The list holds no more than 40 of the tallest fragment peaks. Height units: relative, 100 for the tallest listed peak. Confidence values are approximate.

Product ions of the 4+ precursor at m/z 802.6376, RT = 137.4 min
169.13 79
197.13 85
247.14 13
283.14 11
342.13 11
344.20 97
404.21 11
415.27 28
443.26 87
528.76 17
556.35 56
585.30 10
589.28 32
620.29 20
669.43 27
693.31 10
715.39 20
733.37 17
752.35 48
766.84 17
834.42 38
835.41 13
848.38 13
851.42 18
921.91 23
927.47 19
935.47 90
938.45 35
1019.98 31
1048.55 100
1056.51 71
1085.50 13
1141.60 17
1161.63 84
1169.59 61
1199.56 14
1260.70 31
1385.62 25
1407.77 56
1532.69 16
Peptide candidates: {"VGFRPGTPDELPVFYFGENFSVYGGHYR": "99%"}
Calculated monoisotopic mass: 3206.5250 Da
Mass error: -1.2 ppm
Share of listed intensity explained: 41%
Bond coverage: 13 of 27
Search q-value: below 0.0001
Source protein: FAD dependent oxidoreductase domain-containing protein (aq_707, O66924)
Order taken from the database: V1-T7, P8-D9, P12-V13, G17-E18, N19-F20, G24-R28
Identified fragments:
169.13 79 ?
197.13 85 ?
247.14 13 ?
283.14 11 ?
342.13 11 int. PDE
344.20 97 int. PVF
404.21 11 ?
415.27 28 ?
443.26 87 ?
528.76 17 b10^2+
556.35 56 ?
585.30 10 b11^2+
589.28 32 y5
620.29 20 ?
669.43 27 ?
693.31 10 y12^2+
715.39 20 b7
733.37 17 ?
752.35 48 y6
766.84 17 y13^2+
834.42 38 ?
835.41 13 ?
848.38 13 y14^2+
851.42 18 y7
921.91 23 y15^2+
927.47 19 b9
935.47 90 ?
938.45 35 y8
1019.98 31 y17^2+
1048.55 100 ?
1056.51 71 b10
1085.50 13 ?
1141.60 17 a11
1161.63 84 ?
1169.59 61 b11
1199.56 14 y10
1260.70 31 ?
1385.62 25 y12
1407.77 56 ?
1532.69 16 y13

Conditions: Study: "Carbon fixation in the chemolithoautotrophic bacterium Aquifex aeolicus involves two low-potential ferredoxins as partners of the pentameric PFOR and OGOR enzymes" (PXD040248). Sampled organism(s): Aquifex aeolicus. The sample: strain: VF5; material: cells; medium: SME mineral medium with thiosulfate under H2/CO2; time: late exponential phase; extract: total protein extract (5% SDS), S-Trap digestion. Proteolysis was carried out with trypsin. Fragmentation by HCD; spectra measured on Q Exactive.